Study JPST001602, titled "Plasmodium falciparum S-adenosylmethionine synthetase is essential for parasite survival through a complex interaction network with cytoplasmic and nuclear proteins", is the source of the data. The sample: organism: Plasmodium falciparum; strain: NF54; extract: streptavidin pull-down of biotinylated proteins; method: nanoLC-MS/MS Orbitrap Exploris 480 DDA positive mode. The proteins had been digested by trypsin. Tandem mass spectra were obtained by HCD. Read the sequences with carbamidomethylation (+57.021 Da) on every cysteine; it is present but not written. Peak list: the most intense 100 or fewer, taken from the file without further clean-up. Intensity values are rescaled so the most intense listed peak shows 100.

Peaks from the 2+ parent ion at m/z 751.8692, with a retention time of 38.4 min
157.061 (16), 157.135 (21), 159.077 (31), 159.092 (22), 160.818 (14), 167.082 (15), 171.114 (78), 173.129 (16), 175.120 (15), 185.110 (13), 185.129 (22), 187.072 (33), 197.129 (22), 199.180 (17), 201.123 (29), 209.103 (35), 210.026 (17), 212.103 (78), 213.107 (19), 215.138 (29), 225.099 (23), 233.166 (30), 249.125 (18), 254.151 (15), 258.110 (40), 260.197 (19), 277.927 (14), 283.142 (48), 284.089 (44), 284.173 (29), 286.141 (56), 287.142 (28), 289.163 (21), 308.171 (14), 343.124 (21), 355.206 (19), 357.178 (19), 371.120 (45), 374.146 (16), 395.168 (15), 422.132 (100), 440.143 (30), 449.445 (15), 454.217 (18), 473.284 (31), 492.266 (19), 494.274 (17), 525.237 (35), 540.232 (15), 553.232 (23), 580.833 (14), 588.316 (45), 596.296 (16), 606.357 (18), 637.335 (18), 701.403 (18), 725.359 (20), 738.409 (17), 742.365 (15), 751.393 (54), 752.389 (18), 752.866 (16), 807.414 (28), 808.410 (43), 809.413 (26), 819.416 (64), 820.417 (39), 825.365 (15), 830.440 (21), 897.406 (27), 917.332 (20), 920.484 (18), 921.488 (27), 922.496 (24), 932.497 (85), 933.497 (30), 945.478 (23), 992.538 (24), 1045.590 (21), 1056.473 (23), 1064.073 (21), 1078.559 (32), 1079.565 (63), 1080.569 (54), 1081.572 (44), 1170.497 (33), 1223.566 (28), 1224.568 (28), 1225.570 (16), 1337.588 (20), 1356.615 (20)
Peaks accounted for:
260.197  y2
819.416  y6
932.497  y7
1045.590  y8
284.089  b3
371.120  b4
1356.615  b12
440.143  b5-H2O
553.232  b6-H2O
343.124  a4
159.092  imm(W)
820.417  y6 13C
933.497  y7 13C
Rank 1: [-17.0265]-QGDSSIIMQNWIK (0.99)
PTMs: cyclisation to pyroglutamate on the N-terminus; Formula: C66H103N17O21S; Monoisotopic mass: 1501.7235 Da; Error: +0.2 ppm; Explained intensity: 18%; Cleavages seen: 7 of 12